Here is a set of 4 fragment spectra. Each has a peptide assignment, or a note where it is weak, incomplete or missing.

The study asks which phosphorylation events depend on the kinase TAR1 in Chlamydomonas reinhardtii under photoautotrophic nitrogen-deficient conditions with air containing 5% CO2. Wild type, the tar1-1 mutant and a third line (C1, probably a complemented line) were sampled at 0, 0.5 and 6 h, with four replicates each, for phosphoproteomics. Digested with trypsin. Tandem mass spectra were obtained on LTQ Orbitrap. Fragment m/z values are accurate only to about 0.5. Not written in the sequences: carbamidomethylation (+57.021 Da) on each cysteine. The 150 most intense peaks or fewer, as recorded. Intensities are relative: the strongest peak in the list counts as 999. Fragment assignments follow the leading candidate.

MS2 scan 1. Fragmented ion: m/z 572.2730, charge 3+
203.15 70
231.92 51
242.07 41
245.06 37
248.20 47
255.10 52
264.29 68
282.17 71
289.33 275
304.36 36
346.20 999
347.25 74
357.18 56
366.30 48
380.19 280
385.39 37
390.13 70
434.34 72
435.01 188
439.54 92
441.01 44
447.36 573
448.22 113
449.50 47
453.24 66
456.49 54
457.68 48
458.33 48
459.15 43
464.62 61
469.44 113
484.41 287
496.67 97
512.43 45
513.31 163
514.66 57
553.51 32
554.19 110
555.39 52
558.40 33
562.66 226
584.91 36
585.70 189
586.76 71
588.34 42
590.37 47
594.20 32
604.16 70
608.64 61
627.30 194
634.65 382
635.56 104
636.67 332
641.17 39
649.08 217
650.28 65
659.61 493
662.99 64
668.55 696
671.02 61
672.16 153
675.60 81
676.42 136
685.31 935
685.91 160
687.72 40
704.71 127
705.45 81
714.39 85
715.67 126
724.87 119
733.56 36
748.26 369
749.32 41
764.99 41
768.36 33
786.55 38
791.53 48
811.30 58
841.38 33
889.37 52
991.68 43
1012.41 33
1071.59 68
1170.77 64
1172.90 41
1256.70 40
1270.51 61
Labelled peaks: b3-H3PO4 = 282.17; y3 = 289.33; y4 = 346.20; b3 = 380.19; y5 = 447.36; y5 iso1 = 448.22; y9++ = 484.41; b10++ or b11-H3PO4++ = 585.70; b11++ = 634.65; b12-H3PO4++ = 636.67; b6 = 649.08; y13-H2O++ = 659.61; y13++ = 668.55; y7 = 675.60; b12-H2O++ = 676.42; b12++ = 685.31; y14++ = 724.87; b7 = 748.26; b7 iso1 = 749.32; b10-H3PO4 = 1071.59; b11-H3PO4 = 1170.77
Proposed sequence: S[Phospho]VLPTAVYEEVTGGGR [95%]
Elemental formula: C71H116N19O28P; Calculated monoisotopic mass: 1713.7975 Da; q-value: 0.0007

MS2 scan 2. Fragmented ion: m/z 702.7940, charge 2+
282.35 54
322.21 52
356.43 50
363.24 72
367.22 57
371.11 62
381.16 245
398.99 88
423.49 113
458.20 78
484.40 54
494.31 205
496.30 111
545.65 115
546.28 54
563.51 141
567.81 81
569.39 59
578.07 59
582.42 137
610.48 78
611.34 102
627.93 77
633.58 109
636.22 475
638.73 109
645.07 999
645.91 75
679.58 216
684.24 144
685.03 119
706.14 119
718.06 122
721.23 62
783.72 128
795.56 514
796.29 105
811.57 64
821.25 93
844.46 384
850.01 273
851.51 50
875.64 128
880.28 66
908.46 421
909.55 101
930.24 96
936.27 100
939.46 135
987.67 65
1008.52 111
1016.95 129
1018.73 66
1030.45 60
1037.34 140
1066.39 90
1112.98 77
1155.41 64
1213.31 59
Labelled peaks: y2 = 322.21; y4 = 496.30; b6-H3PO4 = 569.39; a5 = 582.42; y6-NH3 = 721.23; y7 = 795.56; b8-H3PO4 = 811.57; y8 = 908.46; y9 = 1037.34; b10-NH3 = 1066.39
Proposed sequence: S[Phospho]SLELGQNSSM[Oxidation]R [70%] / SS[Phospho]LELGQNSSM[Oxidation]R [25%]
Same sequence; the site is what is uncertain.

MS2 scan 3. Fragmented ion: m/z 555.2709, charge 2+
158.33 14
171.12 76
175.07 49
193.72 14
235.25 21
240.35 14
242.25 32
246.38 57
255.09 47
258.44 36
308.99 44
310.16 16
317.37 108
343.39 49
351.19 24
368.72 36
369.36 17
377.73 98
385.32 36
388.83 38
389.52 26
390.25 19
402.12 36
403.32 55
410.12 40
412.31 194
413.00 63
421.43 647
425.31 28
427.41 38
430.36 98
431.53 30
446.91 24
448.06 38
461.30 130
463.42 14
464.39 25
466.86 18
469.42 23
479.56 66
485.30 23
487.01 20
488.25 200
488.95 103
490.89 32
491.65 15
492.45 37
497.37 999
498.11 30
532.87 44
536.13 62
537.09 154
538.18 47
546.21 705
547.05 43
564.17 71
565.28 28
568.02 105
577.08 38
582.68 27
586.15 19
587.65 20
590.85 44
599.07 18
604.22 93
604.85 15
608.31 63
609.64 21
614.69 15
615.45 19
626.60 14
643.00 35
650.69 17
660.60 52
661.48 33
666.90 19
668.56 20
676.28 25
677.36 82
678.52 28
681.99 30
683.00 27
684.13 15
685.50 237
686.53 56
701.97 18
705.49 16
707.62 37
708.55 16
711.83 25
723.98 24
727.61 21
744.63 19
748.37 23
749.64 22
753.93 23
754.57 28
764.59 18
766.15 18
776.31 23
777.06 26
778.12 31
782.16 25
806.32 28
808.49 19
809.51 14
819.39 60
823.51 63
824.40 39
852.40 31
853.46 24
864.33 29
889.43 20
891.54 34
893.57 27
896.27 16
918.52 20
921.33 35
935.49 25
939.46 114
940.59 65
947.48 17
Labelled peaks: b2 = 171.12; y3 = 317.37; y8-H3PO4++ = 377.73; y4-H2O = 412.31; y9-H3PO4++ = 421.43; b4 = 425.31; y4 = 430.36; y4 iso1 = 431.53; y9-H2O++ = 461.30; prec-H2O++ = 546.21; y7 = 685.50; y7 iso1 = 686.53; y8-H3PO4 = 754.57; y8 = 852.40; b10 = 935.49; y9 = 939.46; y9 iso1 = 940.59
Proposed sequence: GISS[Phospho]PGTLAAR [98%]
Elemental formula: C43H77N14O18P; Calculated monoisotopic mass: 1108.5278 Da; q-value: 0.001

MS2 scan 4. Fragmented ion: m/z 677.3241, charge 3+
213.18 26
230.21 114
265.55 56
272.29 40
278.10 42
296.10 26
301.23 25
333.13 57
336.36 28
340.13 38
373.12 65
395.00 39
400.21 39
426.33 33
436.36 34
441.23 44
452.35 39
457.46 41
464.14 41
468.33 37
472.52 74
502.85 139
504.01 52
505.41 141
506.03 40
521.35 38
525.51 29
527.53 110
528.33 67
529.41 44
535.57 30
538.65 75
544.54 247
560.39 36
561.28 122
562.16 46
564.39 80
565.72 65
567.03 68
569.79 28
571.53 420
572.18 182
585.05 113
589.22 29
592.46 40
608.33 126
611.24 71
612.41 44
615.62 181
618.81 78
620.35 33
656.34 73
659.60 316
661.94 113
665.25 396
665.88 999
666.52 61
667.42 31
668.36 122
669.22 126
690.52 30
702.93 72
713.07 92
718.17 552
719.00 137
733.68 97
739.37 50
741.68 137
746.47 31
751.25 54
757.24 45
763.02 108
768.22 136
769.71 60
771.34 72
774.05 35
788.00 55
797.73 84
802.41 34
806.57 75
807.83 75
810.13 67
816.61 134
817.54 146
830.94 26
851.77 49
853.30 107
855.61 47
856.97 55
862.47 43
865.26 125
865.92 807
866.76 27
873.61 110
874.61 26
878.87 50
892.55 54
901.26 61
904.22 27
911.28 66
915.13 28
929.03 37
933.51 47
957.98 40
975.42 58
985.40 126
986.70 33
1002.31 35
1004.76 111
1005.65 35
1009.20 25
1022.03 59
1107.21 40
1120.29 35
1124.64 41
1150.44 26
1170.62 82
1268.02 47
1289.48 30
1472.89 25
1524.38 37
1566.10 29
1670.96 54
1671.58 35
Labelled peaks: b2 = 230.21; y2 = 272.29; b3 = 301.23; y3 = 373.12; y9++ = 505.41; y10++ = 569.79; y16-H2O+++ = 571.53; y11-H3PO4++ = 585.05; b12-H2O++ = 608.33; y12-H3PO4++ = 620.35; y12++ or y13-H3PO4++ = 669.22; y13++ = 718.17; y14++ or y15-H3PO4++ = 768.22; y16-H3PO4++ or y15++ = 816.61; b17-H3PO4++ = 830.94; y16++ = 865.26; b9 = 892.55
Proposed sequence: QTAPPTPAKEPDSGT[Phospho]VTPR [65%] / QTAPPTPAKEPDS[Phospho]GTVTPR [20%] / QTAPPTPAKEPDSGTVT[Phospho]PR [10%]
Same sequence; the site is what is uncertain.